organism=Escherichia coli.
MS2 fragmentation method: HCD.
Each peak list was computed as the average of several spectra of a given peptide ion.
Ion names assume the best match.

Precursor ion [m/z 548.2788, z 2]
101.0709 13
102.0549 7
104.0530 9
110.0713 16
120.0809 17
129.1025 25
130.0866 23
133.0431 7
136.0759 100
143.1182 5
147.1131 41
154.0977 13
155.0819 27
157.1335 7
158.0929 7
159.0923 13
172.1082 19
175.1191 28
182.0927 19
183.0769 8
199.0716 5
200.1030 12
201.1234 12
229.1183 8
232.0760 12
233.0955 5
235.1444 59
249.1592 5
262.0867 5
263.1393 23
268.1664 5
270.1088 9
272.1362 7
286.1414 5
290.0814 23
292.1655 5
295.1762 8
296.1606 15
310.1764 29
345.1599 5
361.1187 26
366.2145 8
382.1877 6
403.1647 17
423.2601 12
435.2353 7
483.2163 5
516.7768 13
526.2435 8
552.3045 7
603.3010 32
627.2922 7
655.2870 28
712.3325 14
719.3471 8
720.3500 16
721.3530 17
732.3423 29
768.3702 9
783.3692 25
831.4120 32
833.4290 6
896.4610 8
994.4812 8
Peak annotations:
* 101.0709 = a1
* 102.0549 = Imm-E
* 129.1025 = y1-18
* 130.0866 = y1-17
* 133.0431 = Imm-C(cam)
* 136.0759 = Imm-Y
* 147.1131 = y1
* 172.1082 = a2
* 182.0927 = b2-18
* 183.0769 = b2-17
* 200.1030 = b2
* 232.0760 = int. AC[+57.0215]
* 262.0867 = int. C[+57.0215]E-28
* 290.0814 = int. C[+57.0215]E
* 292.1655 = y2-18
* 295.1762 = b3-18
* 296.1606 = b3-17
* 310.1764 = y2
* 345.1599 = int. LAC[+57.0215]
* 361.1187 = int. AC[+57.0215]E
* 366.2145 = b4-18
* 403.1647 = int. C[+57.0215]EL
* 423.2601 = y3
* 526.2435 = b5-18
* 552.3045 = y4
* 655.2870 = b6-18
* 712.3325 = y5
* 768.3702 = b7-18
* 783.3692 = y6
* 896.4610 = y7
Peptide candidates:
1. QALAC[+57.0215]ELYK [99%]
Mods: carbamidomethylation on C5 | Calculated mass: 1094.5430 Da | Bond coverage: 7 of 8 | From protein: Tryptophanase (tnaA, P0A853) | Position in protein: 379-387